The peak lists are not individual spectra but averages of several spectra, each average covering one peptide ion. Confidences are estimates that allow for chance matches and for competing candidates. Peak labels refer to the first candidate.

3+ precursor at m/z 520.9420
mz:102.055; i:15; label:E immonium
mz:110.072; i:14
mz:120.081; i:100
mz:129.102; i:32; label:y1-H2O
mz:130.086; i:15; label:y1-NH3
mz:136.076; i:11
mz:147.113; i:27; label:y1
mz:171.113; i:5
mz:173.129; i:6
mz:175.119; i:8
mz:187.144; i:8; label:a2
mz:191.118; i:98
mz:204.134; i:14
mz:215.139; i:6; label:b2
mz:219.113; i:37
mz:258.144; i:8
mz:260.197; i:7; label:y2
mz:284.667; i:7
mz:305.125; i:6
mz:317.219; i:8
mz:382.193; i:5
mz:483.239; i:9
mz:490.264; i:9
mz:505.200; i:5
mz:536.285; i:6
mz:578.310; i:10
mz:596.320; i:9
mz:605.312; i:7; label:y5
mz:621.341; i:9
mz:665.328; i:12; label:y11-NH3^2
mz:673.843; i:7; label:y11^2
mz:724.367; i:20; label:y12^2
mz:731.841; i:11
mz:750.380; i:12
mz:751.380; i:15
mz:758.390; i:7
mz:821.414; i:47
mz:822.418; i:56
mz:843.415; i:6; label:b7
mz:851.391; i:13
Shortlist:
1. LTERVDELESELK | 99%
PTMs: none | Molecular formula: C66H113N17O26 | Bond coverage: 6 of 12 | Order not shown by the fragments: E3-E7, E9-E11

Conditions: This one is from Escherichia coli. Fragmented by HCD.